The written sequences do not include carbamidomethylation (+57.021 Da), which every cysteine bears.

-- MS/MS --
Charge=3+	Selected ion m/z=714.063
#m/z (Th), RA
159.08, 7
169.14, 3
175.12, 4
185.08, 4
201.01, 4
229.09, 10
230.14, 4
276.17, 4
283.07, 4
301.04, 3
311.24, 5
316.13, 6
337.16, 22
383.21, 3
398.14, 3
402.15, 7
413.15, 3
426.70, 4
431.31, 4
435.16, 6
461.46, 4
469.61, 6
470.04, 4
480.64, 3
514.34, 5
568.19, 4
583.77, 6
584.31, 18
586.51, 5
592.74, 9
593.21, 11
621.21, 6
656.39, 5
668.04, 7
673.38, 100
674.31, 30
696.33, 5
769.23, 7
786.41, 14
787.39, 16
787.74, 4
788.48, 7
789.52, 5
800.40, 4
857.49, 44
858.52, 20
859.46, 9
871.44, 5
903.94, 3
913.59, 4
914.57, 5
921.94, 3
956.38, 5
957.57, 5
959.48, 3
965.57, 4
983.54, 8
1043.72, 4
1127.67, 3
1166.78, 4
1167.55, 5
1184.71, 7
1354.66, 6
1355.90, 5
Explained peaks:
175.12: y1
276.17: y2
673.38: y6
337.16: y6++
786.41: y7
857.49: y8
229.09: b2
316.13: b3
413.15: b4
787.39: b7
1184.71: b11
593.21: b11++
1354.66: b13
965.57: b9-H2O
1167.55: b11-NH3
584.31: b11-NH3++ or b11-H2O++
983.54: b9 or b19++
674.31: y6 iso1
858.52: y8 iso1
Possible peptides:
1. LDSPFKVPVNSVAIPSNVTR - secure, 99%
PTMs: none; Backbone bonds with an ion: 10 of 19

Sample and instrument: The sample was sourced from Arabidopsis thaliana. Conditions of this sample: material: seedlings (2-week-old); extract: anti-GFP immunoprecipitate. Protein cleavage by trypsin. Spectrometer: Orbitrap Fusion. Fragment m/z values are accurate only to about 0.5.